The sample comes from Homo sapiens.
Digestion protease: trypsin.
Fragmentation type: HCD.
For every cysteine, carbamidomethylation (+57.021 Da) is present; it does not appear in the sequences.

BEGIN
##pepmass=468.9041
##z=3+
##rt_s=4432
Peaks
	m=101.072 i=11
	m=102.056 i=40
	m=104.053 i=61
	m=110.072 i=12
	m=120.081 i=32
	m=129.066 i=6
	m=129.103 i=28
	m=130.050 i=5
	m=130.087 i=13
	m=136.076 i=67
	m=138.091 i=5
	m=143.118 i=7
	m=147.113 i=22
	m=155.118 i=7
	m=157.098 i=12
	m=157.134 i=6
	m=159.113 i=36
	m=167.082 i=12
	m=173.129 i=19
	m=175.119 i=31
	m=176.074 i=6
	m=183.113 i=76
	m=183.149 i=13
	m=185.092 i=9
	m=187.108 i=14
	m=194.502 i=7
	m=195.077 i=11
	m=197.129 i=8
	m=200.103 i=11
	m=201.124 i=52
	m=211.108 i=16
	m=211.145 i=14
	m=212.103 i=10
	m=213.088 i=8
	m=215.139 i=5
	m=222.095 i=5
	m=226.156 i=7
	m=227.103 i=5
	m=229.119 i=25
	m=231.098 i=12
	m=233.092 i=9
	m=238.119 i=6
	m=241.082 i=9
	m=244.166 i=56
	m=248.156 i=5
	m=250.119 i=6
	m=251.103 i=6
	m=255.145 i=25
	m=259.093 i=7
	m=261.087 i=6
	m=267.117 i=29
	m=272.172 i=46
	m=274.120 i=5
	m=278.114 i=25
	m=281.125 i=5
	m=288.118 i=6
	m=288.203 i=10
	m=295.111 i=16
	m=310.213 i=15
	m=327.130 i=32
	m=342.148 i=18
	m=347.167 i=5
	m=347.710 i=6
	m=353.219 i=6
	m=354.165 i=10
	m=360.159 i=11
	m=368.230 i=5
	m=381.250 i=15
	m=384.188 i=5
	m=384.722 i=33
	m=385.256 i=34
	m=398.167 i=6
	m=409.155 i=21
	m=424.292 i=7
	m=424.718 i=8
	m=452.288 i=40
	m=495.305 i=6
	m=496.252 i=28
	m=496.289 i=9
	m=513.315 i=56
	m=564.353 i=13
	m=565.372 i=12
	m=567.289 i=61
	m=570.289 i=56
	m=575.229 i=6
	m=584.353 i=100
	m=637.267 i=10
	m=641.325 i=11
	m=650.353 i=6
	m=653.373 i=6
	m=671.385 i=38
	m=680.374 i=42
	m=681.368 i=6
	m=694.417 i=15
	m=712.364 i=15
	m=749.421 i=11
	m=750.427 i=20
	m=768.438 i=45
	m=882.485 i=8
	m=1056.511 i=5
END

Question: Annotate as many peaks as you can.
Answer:
  175.119 y1
  272.172 y2
  385.256 y3
  513.315 y4
  584.353 y5
  671.385 y6
  768.438 y7
  384.722 y7 2+
  882.485 y8
  229.119 b2
  360.159 b3
  637.267 b5
  255.145 y2-NH3
  368.230 y3-NH3
  495.305 y4-H2O
  496.289 y4-NH3
  653.373 y6-H2O
  750.427 y7-H2O
  211.108 b2-H2O
  342.148 b3-H2O
  102.056 a1
  201.124 a2
  157.098 internal-PS-CO
  167.082 internal-PS-H2O
  183.149 internal-LP-CO
  185.092 internal-PS
  200.103 internal-AQ
  211.145 internal-LP
  212.103 internal-NP
  250.119 internal-YN-CO
  267.117 internal-MY-CO
  278.114 internal-YN
  295.111 internal-MY
  384.188 internal-PSAQ
  409.155 internal-MYN
  101.072 imm Q
  104.053 imm M
  136.076 imm Y

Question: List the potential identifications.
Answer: EVMYNPSAQLPR
ID confidence: 0.99
Alternative assignments: none close

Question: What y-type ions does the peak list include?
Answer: y1, y2, y3, y4, y5, y6, y7 and y8.

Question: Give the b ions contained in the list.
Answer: b2, b3 and b5.

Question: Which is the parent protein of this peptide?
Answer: 4-galactosyl-N-acetylglucosaminide 3-alpha-L-fucosyltransferase FUT6 (FUT6, P51993), residues 111 to 122.

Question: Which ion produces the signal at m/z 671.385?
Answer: That's y6 at m/z 671.385, in other words the last 6 residues (SAQLPR), charge 1+.